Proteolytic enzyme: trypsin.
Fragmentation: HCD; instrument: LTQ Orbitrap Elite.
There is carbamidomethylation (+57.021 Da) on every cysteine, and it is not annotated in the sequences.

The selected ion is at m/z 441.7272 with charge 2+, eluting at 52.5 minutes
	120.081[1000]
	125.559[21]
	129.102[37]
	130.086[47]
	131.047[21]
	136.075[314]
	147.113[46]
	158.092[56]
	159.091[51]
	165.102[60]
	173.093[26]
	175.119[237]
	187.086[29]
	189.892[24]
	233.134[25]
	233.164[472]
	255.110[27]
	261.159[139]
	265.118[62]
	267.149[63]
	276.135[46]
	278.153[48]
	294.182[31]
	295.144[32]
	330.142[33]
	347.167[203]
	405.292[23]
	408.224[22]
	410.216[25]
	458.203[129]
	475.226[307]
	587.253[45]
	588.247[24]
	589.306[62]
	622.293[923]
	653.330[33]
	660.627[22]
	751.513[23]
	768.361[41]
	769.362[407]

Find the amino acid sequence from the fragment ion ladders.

Precursor (2+) at m/z 441.7272: neutral mass 881.440 Da.

y ladder, read from the C-terminal end, beginning with water plus a proton (19.018):
y1 175.119: +156.101 = R
y3 347.167: +172.048 = a gap (could be D + G, in either order)
y4 475.226: +128.059 = Q
y5 622.293: +147.067 = F
y6 769.362: +147.069 = F
What is left from the last y ion to MH+: 113.09 = L/I

b-ion series, N-terminus onward, starting at 1.007 (a proton):
b2 261.159: +260.152 = a gap (could be F + L/I, in either order)
b3 408.224: +147.065 = F

From these steps alone: LFFQ{172.048}R. Any L could be I.

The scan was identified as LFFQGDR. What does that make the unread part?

GD accounts for the 172.048 gap (calc. 172.048).
The whole peptide comes to 881.440 Da, against 881.440 measured.

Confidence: 99%
Peak labels: imm. F at 120.081, y1-17 at 158.092, y1 at 175.119, a2 at 233.164, b2 at 261.159, int FF-28 at 267.149, int FQ at 276.135, int FF at 295.144, y3-17 at 330.142, y3 at 347.167, b3 at 408.224, y4-17 at 458.203, y4 at 475.226, y5 at 622.293, y6 at 769.362